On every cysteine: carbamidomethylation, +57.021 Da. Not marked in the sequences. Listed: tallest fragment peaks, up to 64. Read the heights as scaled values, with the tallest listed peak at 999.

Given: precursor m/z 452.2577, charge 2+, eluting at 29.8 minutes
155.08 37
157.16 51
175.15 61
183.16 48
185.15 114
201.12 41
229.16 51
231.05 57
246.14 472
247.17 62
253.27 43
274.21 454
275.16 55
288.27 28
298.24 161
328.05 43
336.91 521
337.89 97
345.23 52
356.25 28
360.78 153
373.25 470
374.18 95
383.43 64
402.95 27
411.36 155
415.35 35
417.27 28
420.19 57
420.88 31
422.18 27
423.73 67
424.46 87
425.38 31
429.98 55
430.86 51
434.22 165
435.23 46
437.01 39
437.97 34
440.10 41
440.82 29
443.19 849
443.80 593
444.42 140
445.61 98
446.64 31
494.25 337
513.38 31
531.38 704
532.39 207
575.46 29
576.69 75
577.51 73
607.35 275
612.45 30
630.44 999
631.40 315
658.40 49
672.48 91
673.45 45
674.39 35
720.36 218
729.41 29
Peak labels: 157.16 (y1-H2O+), 185.15 (b2-H2O+), 246.14 (a3+), 274.21 (y2+ or b3+), 345.23 (a4+), 373.25 (b4+), 374.18 (b4+ M+1), 443.19 (parent-H2O++), 513.38 (y5-H2O+), 531.38 (y5+), 532.39 (y5+ M+1), 630.44 (y6+), 631.40 (y6+ M+1), 729.41 (b8+)
Matches:
- MAAVSGLVR (0.55)

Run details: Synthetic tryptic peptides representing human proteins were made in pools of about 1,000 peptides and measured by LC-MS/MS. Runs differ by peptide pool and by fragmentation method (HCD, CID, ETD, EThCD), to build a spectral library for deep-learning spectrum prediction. Recorded for this sample: run type: standard; material: synthetic tryptic peptide pool. Precursors were fragmented using CID; instrument: Orbitrap Fusion ETD. MS2 resolution: low (0.5 m/z tolerance). Material: synthetic peptides.